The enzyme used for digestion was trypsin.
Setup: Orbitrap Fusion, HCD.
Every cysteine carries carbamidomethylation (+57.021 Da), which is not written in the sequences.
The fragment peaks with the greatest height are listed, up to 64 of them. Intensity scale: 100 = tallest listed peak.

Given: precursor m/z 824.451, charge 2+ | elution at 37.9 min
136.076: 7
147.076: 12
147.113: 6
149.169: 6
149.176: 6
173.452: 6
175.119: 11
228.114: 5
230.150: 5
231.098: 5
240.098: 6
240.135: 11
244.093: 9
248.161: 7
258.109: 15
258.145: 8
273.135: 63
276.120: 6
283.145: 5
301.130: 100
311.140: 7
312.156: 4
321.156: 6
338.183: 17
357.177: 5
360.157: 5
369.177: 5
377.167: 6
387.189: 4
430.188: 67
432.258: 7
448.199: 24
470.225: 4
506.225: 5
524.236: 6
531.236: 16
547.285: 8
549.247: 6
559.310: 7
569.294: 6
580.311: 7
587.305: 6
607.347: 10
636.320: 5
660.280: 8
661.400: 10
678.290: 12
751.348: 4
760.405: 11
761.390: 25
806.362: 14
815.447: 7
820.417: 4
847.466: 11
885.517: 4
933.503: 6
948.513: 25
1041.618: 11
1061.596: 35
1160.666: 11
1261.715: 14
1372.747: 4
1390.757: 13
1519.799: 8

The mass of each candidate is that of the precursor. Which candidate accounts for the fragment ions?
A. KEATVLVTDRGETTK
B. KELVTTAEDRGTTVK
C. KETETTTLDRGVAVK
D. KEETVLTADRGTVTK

The answer is KEETVLTADRGTVTK, option D. Number of matched b and y ions: 6 for A, 6 for B, 6 for C and 14 for D.

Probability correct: 0.99
Annotation: 147.113 is y1, 230.150 is a2, 240.135 is b2-H2O, 248.161 is y2, 258.145 is b2, 369.177 is b3-H2O, 387.189 is b3, 470.225 is b4-H2O, 559.310 is a5, 569.294 is b5-H2O, 587.305 is b5, 661.400 is y6, 760.405 is y14 2+, 815.447 is precursor-H2O 2+, 847.466 is y8, 948.513 is y9, 1061.596 is y10, 1160.666 is y11, 1261.715 is y12, 1372.747 is y13-H2O, 1390.757 is y13, 1519.799 is y14